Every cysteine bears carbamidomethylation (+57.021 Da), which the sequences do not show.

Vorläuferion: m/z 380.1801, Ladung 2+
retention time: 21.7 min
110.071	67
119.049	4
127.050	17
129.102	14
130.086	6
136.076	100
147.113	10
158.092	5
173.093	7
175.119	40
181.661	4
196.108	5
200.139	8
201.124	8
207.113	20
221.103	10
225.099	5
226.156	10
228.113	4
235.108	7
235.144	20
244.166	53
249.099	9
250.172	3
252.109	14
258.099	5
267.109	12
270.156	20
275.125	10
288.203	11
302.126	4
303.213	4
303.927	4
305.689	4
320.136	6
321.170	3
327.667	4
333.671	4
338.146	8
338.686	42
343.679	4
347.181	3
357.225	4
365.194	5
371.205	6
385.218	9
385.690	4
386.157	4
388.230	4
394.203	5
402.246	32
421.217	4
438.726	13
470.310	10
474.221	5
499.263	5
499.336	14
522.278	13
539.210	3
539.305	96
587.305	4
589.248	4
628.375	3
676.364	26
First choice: GDIDDPK
Conf.: 0.90
Elemental formula: C31H50N8O14; Monoisotopic mass: 758.3446 Da; Share of listed intensity explained: 12%; Bond coverage: 4 of 6; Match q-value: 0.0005; Order not fixed by the main ion series: G1-D2
Assigned peaks:
  129.102 y1-H2O
  130.086 y1-NH3
  147.113 y1
  226.156 y2-H2O
  244.166 y2
  474.221 y4
  587.305 y5

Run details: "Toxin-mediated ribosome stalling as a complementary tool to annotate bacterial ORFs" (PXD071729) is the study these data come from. Organism: Mycobacterium tuberculosis H37Rv. Protein cleavage by trypsin. Mass spectrometer used: Orbitrap Eclipse.